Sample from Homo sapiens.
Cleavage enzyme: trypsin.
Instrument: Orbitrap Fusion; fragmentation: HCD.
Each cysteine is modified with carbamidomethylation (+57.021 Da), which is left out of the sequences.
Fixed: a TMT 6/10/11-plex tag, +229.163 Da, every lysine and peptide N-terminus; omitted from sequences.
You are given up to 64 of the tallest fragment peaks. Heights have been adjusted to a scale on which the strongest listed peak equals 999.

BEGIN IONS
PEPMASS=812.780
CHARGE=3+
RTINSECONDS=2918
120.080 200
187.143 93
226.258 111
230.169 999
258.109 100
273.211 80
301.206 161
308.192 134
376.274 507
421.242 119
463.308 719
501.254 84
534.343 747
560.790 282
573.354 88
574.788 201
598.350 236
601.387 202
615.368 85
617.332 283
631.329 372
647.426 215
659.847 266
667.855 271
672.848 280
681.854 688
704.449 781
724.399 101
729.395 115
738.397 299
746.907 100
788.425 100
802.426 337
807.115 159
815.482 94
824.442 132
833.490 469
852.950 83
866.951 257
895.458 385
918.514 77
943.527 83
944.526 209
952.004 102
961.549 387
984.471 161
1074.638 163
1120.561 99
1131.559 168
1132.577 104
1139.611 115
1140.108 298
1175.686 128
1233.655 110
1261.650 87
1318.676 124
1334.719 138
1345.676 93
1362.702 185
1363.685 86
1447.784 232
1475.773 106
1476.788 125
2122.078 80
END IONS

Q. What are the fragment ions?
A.
m/z 376.274: y(1) +K
m/z 463.308: y(2) +S
m/z 534.343: y(3) +A
m/z 647.426: y(4) +L
m/z 704.449: y(5) +G
m/z 833.490: y(6) +E
m/z 961.549: y(7) +Q
m/z 1074.638: y(8) +I
m/z 1175.686: y(9) +T
m/z 301.206: b(1) +A
m/z 615.368: b(4) +TGR
m/z 308.192: b(4) 2+
m/z 421.242: b(6) 2+ +PE
m/z 501.254: b(7) 2+ +C
m/z 574.788: b(8) 2+ +F
m/z 1261.650: b(9) +L
m/z 631.329: b(9) 2+
m/z 1362.702: b(10) +T
m/z 681.854: b(10) 2+
m/z 1475.773: b(11) +I
m/z 738.397: b(11) 2+
m/z 802.426: b(12) 2+ +Q
m/z 866.951: b(13) 2+ +E
m/z 895.458: b(14) 2+ +G
m/z 952.004: b(15) 2+ +L
m/z 815.482: y(6)-H2O
m/z 944.526: y(7)-NH3
m/z 598.350: b(4)-NH3
m/z 824.442: b(6)-NH3
m/z 984.471: b(7)-NH3
m/z 1345.676: b(10)-NH3
m/z 672.848: b(10)-H2O 2+
m/z 729.395: b(11)-H2O 2+
m/z 273.211: a(1)
m/z 1233.655: a(9)
m/z 1447.784: a(11)
m/z 807.115: p-NH3 3+
m/z 258.109: int(QE)
m/z 120.080: imm. F
m/z 230.169: whole tag
m/z 1476.788: b(11) isotope

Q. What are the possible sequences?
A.
- ATGRPECFLTIQEGLASK (confident, 99%)